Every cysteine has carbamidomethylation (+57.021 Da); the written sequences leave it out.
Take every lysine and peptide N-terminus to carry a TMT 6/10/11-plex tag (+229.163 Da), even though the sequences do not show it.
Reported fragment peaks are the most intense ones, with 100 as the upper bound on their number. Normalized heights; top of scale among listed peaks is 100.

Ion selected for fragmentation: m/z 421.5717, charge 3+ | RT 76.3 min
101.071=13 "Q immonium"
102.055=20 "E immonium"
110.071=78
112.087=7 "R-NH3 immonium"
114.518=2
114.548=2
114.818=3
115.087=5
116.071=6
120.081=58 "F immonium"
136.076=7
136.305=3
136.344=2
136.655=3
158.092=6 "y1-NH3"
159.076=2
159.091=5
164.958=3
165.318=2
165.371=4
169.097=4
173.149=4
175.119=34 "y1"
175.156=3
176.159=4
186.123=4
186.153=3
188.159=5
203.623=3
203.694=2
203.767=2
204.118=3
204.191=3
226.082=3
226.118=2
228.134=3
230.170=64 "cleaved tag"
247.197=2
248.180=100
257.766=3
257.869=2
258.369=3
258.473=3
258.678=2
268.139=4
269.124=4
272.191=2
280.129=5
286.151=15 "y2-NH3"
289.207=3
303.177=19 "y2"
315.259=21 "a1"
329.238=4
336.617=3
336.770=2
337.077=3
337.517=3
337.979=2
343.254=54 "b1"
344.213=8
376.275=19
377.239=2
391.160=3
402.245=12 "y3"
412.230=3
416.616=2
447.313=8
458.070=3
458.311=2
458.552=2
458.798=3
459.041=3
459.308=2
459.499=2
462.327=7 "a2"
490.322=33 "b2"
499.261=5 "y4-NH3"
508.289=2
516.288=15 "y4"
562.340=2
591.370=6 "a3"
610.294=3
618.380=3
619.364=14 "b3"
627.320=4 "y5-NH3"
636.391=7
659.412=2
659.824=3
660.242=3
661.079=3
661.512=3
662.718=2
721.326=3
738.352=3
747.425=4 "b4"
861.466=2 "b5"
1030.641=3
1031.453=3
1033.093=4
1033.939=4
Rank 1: LFEQNVQR
P(correct): 99%
Mods: only the fixed ones | Elemental formula: C53[13C]4H92N15[15N]O16 | Precursor mass error: -3.9 ppm | Intensity explained: 48% | Backbone bonds with an ion: 7 of 7 | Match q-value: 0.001

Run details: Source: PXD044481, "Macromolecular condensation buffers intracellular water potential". This one is from Mus musculus. Experimental condition: material: primary lung fibroblasts; tmt channels: control, hypoosmotic, hyperosmotic, low temperature, high temperature (duplicates) mixed in one run. Proteins were digested with trypsin. The measurements used Q Exactive as the mass spectrometer and HCD for fragmentation.